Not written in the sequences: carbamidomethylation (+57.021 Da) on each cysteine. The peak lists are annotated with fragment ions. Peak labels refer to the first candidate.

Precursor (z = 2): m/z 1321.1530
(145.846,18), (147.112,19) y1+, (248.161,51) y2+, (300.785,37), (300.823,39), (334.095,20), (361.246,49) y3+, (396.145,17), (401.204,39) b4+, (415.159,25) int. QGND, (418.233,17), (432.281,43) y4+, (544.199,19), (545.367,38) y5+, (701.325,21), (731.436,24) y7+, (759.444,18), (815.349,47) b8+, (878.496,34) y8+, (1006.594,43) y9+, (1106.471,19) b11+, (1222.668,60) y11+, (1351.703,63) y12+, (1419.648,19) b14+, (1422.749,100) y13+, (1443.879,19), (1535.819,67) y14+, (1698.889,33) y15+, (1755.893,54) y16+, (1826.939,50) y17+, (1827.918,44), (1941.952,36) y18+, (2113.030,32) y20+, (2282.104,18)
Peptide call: TGLEQGNDAGYLAESEKFGELALTK 99%
Molecular formula: C115H181N29O42
Precursor error: -0.2 ppm
Backbone bonds with an ion: 18 of 24
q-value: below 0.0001
From protein: Trifunctional enzyme subunit alpha, mitochondrial (Hadha, Q64428)
Protein's organism: Rattus norvegicus
Neutral mass: 2640.291 Da
Residues the ladder does not order: T1-E4, G6-N7, S15-E16, G19-E20

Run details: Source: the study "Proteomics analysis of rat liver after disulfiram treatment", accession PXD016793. This sample is of Rattus norvegicus origin. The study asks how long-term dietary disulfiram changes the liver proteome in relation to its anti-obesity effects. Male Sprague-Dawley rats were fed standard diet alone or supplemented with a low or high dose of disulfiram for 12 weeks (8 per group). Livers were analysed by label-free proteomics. Sample conditions: strain: Sprague-Dawley; material: liver; treatment: disulfiram; dose: 100 mg/kg body weight; medium: standard diet; time: 12 weeks. The digestion used trypsin. The fragmentation method was HCD, and the measurements were made on Q Exactive.